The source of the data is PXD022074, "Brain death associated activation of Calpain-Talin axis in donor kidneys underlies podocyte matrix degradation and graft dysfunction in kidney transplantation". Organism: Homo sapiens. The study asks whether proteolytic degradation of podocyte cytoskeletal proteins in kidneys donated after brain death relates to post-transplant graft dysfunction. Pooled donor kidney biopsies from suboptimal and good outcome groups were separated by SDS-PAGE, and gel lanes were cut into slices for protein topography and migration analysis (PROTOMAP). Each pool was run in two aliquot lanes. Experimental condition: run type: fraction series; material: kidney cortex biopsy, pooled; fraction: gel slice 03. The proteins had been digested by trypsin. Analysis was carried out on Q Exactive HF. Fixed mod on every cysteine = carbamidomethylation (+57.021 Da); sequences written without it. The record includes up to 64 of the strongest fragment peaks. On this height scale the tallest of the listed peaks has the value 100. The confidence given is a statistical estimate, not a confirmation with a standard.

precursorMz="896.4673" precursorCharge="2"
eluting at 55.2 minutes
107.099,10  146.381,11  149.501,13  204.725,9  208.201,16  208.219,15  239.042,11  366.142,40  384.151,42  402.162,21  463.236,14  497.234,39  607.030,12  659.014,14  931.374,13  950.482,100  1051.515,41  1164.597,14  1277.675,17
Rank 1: AENSIILNGSVMVSTTR
Assignment confidence: high
Precursor mass error: +0.2 ppm | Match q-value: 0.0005 | From protein: Beta-sarcoglycan (SGCB, Q16585) | Position in protein: 251-267 | Organism: Homo sapiens
Fragment annotation: b4-18 384.151, y10 1051.515, b5-18 497.234, b4 402.162, y12 1277.675, y11 1164.597